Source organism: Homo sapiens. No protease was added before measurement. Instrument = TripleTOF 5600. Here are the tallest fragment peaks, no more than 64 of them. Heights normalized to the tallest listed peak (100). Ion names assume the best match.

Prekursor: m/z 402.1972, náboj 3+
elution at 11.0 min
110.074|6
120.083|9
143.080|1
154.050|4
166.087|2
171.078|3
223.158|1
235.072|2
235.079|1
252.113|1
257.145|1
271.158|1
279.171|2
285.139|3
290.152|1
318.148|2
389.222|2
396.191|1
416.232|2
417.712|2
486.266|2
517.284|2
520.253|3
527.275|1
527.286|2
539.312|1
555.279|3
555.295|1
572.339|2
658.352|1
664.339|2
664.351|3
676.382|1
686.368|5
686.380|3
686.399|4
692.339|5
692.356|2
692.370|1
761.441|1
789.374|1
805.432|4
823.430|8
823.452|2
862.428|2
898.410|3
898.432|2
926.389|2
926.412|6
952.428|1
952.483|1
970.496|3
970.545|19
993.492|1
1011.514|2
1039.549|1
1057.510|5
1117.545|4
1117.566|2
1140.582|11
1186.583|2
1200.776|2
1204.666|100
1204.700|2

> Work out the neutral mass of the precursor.
In daltons, 1203.570, from (m/z − 1.00728) × 3.

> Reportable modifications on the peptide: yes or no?
Yes: oxidation on M2.

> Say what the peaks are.
110.074: Imm-H
120.083: Imm-F
166.087: y1
171.078: b2-CH4SO
235.072: b2
279.171: y2
318.148: b3-CH4SO
396.191: p-H2O^3
416.232: y3
520.253: b8^2
555.295: y4-NH3
572.339: y4
686.368: y5
789.374: b6
823.430: y6
898.410: a7
926.412: b7
970.496: y7
1117.545: y8

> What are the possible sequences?
SM[+15.9949]FHNRHLF (confidence 99%)

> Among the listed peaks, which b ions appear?
b2, b6, b7 and b8.

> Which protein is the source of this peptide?
Protein arginine N-methyltransferase 1 (PRMT1, Q99873), residues 79 to 87.

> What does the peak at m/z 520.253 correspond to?
m/z 520.253, ion b8^2, the first 8 residues (SMFHNRHL), charge 2+.

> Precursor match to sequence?
The m/z should be 402.1942 in theory, so the error is +7.5 ppm.